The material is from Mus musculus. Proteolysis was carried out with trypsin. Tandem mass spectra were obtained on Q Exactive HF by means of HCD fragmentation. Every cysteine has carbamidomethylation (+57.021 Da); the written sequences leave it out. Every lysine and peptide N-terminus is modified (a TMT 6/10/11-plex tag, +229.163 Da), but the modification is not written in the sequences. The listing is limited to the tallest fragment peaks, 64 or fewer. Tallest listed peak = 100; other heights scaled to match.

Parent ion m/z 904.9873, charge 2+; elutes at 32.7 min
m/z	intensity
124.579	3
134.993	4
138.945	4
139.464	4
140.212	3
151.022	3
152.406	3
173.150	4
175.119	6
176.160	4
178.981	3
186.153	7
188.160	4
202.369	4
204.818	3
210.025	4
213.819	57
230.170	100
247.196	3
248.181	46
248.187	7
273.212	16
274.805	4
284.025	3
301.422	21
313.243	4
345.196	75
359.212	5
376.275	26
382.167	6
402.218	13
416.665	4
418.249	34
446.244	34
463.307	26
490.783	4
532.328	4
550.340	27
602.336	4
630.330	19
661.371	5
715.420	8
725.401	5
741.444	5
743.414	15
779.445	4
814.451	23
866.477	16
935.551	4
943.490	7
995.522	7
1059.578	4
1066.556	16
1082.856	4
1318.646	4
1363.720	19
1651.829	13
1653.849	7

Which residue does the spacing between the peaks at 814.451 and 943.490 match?
The peaks are 129.039 apart, matching glutamate (E) with residue mass 129.043.

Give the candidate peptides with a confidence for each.
DTPSLAESTQSSK
Probability correct: 0.99

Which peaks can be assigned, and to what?
230.170 [cleaved tag] | 345.196 [b1] | 446.244 [b2] | 418.249 [a2] | 550.340 [y3] | 376.275 [y1] | 463.307 [y2] | 814.451 [b6] | 630.330 [b4] | 1363.720 [y11] | 1066.556 [y8] | 866.477 [y6] | 743.414 [b5] | 715.420 [a5] | 995.522 [y7] | 943.490 [b7] | 725.401 [b5-H2O] | 661.371 [y4-NH3] | 779.445 [y5] | 532.328 [y3-H2O] | 602.336 [a4]

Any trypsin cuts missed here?
It has none.